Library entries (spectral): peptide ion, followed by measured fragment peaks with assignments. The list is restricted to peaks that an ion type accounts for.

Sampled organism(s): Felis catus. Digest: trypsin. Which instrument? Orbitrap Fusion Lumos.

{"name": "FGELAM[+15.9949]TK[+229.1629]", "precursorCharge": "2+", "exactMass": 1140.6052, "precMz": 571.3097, "mz": [102.054, 120.080, 177.101, 205.096, 230.169, 300.154, 306.144, 316.202, 334.138, 339.195, 348.201, 371.191, 376.274, 419.227, 447.222, 459.311, 477.321, 560.358, 601.297, 606.347, 624.356, 631.395, 677.384, 695.393, 744.478, 808.476], "intensity": [10, 39, 11, 60, 56, 23, 9, 6, 81, 12, 9, 9, 59, 8, 9, 21, 87, 74, 4, 9, 67, 100, 7, 72, 22, 14], "label": ["imm(E)", "imm(F)", "a2", "b2", "tag ion", "internal GEL", "a3", "y4-CH4SO 2+", "b3", "y4-H2O 2+", "y4 2+", "internal GELA", "y1", "a4", "b4", "y2-H2O", "y2", "y3-CH4SO", "b6-CH4SO", "y3-H2O", "y3", "y4-CH4SO", "y4-H2O", "y4", "y5-CH4SO", "y5"]}
Estimated probability: 99%

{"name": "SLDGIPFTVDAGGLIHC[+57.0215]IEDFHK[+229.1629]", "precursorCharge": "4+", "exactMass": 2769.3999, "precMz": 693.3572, "mz": [110.071, 120.080, 173.055, 173.128, 187.070, 201.122, 217.133, 230.169, 245.127, 249.123, 257.170, 286.139, 298.096, 298.140, 316.149, 328.165, 330.705, 346.174, 355.160, 373.170, 376.275, 468.243, 513.333, 560.270, 589.296, 657.825, 660.401, 714.368, 762.387, 775.425, 799.423, 827.930, 863.447, 904.470, 920.961, 970.498, 1017.556, 1021.019, 1094.551, 1095.056, 1143.085, 1177.582, 1314.640, 1427.714], "intensity": [27, 45, 8, 100, 5, 40, 69, 34, 47, 9, 14, 10, 6, 11, 16, 25, 11, 29, 30, 33, 67, 6, 30, 12, 10, 46, 32, 11, 8, 21, 11, 27, 40, 31, 54, 20, 30, 34, 8, 12, 8, 44, 37, 8], "label": ["imm(H)", "imm(F)", "internal DG", "a2", "internal DA", "b2", "internal PF-CO", "tag ion", "internal PF", "internal FT", "y2 2+", "internal LDG", "internal HC[+57.0215]", "b3-H2O", "b3", "internal PFT-H2O", "y3 2+", "internal PFT", "b4-H2O", "b4", "y1", "b5-H2O", "y2", "internal PFTVD", "y7 2+", "y8 2+", "y3", "y9 2+", "y18 3+", "y4", "y11 2+", "y12 2+", "y13 2+", "y5", "y14 2+", "y15 2+", "y6", "y16 2+", "y17 2+", "y17 2+ iso1", "y18 2+", "y7", "y8", "y9"]}
Estimated probability: 99%

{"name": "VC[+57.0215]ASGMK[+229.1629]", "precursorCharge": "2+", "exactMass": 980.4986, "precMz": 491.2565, "mz": [133.042, 141.065, 159.076, 204.079, 230.169, 232.074, 232.111, 260.106, 301.096, 317.182, 319.106, 331.143, 376.275, 432.716, 441.721, 507.315, 564.336, 633.357, 651.367, 704.394, 722.404, 882.434], "intensity": [6, 3, 1, 13, 23, 9, 12, 28, 2, 1, 6, 6, 44, 6, 3, 12, 42, 4, 78, 6, 100, 6], "label": ["imm(C(cam))", "internal AS-H2O", "internal AS", "internal C[+57.0215]A-CO", "tag ion", "internal C[+57.0215]A", "a2", "b2", "internal C[+57.0215]AS-H2O", "y4-H2O 2+", "internal C[+57.0215]AS", "b3", "y1", "y6-H2O 2+", "y6 2+", "y2", "y3", "y4-H2O", "y4", "y5-H2O", "y5", "y6"]}
Estimated probability: 99%

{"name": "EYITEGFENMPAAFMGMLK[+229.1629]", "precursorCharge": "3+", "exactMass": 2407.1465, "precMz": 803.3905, "mz": [104.052, 120.080, 136.075, 141.101, 169.096, 187.071, 189.069, 197.128, 205.096, 215.138, 226.082, 230.169, 231.096, 240.133, 244.092, 265.117, 275.102, 288.118, 293.112, 320.107, 336.136, 375.133, 376.275, 387.201, 388.186, 406.196, 448.182, 489.233, 489.358, 597.831, 618.273, 620.399, 675.299, 677.420, 808.459, 822.364, 840.377, 951.405, 955.527, 1026.566, 1083.453, 1097.602, 1194.653, 1196.486, 1214.497], "intensity": [18, 45, 10, 7, 17, 2, 5, 3, 4, 5, 2, 23, 4, 22, 5, 17, 4, 4, 17, 3, 5, 2, 80, 3, 3, 4, 2, 7, 53, 3, 3, 24, 5, 100, 36, 3, 3, 4, 18, 8, 9, 3, 12, 4, 14], "label": ["imm(M)", "imm(F)", "imm(Y)", "internal PA-CO", "internal PA", "internal EG", "internal MG", "internal IT-H2O", "internal GF", "internal IT", "internal EN-H2O", "tag ion", "internal TE", "internal PAA", "internal EN", "a2", "b2-H2O", "internal TEG", "b2", "internal MGM", "internal FMG", "internal ENM", "y1", "internal PAAF", "b3-H2O", "b3", "internal GFEN", "b4-H2O", "y2", "y9 2+", "b5-H2O", "y3", "b6-H2O", "y4", "y5", "b7-H2O", "b7", "b8-H2O", "y6", "y7", "b9", "y8", "y9", "b10-H2O", "b10"]}
Estimated probability: 99%